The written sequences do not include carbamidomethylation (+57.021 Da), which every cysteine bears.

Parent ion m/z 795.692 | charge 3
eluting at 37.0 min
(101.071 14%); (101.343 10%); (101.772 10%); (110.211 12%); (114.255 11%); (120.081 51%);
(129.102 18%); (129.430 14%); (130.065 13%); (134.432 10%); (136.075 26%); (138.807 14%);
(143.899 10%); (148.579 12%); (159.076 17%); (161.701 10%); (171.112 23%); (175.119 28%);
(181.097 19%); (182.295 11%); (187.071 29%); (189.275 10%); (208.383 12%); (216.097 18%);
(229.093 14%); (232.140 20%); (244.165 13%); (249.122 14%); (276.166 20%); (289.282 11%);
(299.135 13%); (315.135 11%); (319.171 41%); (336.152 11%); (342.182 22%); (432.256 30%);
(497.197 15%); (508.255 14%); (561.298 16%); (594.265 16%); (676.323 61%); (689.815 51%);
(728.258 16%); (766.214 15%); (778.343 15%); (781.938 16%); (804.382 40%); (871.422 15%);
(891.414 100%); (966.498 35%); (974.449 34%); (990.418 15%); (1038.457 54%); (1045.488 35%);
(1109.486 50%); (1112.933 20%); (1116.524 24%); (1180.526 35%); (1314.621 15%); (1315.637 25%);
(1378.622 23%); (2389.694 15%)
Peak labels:
m/z 101.071: imm(Q)
m/z 120.081: imm(F)
m/z 159.076: a2
m/z 175.119: y1
m/z 187.071: b2
m/z 216.097: a3
m/z 229.093: internal NN
m/z 232.140: y2
m/z 249.122: internal TF
m/z 319.171: y3
m/z 336.152: internal STF
m/z 432.256: y4
m/z 561.298: y5
m/z 676.323: y6
m/z 689.815: y13++
m/z 804.382: y7
m/z 891.414: y8
m/z 974.449: y9-CH4SO
m/z 990.418: b10-NH3
m/z 1038.457: y9
m/z 1045.488: y10-CH4SO
m/z 1109.486: y10
m/z 1116.524: y11-CH4SO
m/z 1180.526: y11
m/z 1314.621: y13-CH4SO
m/z 1378.622: y13
Proposed sequence: ADGTSTFVNNPTAAM(+15.99)SQDELSGR (almost certain, 99%)
Modifications: oxidation on M15; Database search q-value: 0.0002; Stretches of unproven order: A1-D2, G3-N10, P11-T12

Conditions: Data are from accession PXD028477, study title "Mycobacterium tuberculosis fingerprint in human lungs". Species listed for the study: Homo sapiens and Mycobacterium tuberculosis H37Rv. Sample details: material: exhaled breath condensate; extract: total protein, trypsin digest. Digested with trypsin. The experiment used Q Exactive HF-X as its mass spectrometer.